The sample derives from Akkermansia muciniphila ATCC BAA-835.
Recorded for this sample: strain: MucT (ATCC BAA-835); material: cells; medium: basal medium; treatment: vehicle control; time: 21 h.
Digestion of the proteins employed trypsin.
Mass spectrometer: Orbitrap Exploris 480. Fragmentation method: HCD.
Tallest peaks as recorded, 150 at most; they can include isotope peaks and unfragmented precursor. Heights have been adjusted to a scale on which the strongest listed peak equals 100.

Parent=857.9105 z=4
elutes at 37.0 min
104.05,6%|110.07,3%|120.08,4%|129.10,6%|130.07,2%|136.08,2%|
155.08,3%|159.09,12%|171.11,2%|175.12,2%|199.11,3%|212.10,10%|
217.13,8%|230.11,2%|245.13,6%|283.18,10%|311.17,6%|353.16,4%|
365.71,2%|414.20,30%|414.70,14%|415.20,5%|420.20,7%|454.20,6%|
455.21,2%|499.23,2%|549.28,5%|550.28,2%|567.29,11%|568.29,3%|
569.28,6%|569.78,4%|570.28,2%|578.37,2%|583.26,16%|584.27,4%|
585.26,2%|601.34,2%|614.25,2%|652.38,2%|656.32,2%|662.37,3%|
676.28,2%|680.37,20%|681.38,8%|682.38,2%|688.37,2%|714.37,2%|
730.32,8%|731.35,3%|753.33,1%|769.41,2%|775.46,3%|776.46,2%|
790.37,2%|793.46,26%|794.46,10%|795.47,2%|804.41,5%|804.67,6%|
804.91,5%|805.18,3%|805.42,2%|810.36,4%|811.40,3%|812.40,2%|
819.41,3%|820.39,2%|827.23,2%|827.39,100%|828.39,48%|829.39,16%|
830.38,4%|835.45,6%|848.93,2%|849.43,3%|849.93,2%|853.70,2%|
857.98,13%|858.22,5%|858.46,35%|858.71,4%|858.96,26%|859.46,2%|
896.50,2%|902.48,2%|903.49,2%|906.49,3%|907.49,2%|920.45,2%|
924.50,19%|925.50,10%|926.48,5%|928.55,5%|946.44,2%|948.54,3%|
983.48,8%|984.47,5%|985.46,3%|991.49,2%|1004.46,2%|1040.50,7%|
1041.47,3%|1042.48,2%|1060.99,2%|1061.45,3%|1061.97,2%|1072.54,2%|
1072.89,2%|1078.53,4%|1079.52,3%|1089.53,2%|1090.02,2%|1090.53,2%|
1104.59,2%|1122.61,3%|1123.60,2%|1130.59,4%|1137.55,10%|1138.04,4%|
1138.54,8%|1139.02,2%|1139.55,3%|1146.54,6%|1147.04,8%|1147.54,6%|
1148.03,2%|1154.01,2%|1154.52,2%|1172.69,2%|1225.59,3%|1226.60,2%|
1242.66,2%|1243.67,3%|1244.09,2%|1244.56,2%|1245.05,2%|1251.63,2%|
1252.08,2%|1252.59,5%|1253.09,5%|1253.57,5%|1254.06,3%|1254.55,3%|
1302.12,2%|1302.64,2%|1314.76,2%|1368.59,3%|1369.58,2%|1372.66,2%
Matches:
1. SQHTLIIMPTWNDEKNGPDNPGGVPFYGMGR (0.99)
Molecular formula: C151H226N42O46S2
Calculated mass: 3427.6078 Da
Precursor mass error: +1.5 ppm
Protein match: Peptidase M43 pregnancy-associated plasma-A domain-containing protein (Amuc_1119, B2UR60)
Protein positions: 141-171
Protein's organism: Akkermansia muciniphila
Stretches of unproven order: S1-H3, P9-T10, W11-D13, E14-D19, G23-V24, P25-F26, G28-G30
Marked peaks: 175.12 y1 +R, 420.20 y4 +GMG, 583.26 y5 +Y, 827.39 y7 +PF, 414.20 y7^2, 983.48 y9 +GV, 1040.50 y10 +G, 1137.55 y11 +P, 569.28 y11^2, 946.44 y18^2, 353.16 b3 +SQH, 454.20 b4 +T, 567.29 b5 +L, 680.37 b6 +I, 793.46 b7 +I, 924.50 b8 +M, 1122.61 b10 +PT, 1089.53 b19^2, 1146.54 b20^2 +N, 810.36 y7-NH3, 1244.56 y23-NH3^2, 549.28 b5-H2O, 906.49 b8-H2O, 1104.59 b10-H2O, 652.38 a6, 896.50 a8, 155.08 int GP, 171.11 int PT-CO, 199.11 int PT, 212.10 int NP, 217.13 int PF-CO, 245.13 int PF, 311.17 int PGGV, 499.23 int PTWN, 614.25 int PTWND, 104.05 immonium M, 110.07 immonium H, 120.08 immonium F, 136.08 immonium Y, 159.09 immonium W, 414.70 y7^2+i, 415.20 y7^2+2i, 455.21 b4+i, 550.28 b5-H2O+i, 568.29 b5+i, 569.78 y11^2+i, 570.28 y11^2+2i, 584.27 y5+i, 585.26 y5+2i, 681.38 b6+i, 682.38 b6+2i, 794.46 b7+i, 828.39 y7+i, 829.39 y7+2i, 907.49 b8-H2O+i, 925.50 b8+i, 984.47 y9+i, 1147.04 b20^2+i, 1147.54 b20^2+2i
Probable co-eluting peptide: QTLFFSATMSPEISR, 2+, precursor 857.93. Ions: 230.11 b2, 920.45 y8, 991.49 y9, 1078.53 y10, 1225.59 y11, 1372.66 y12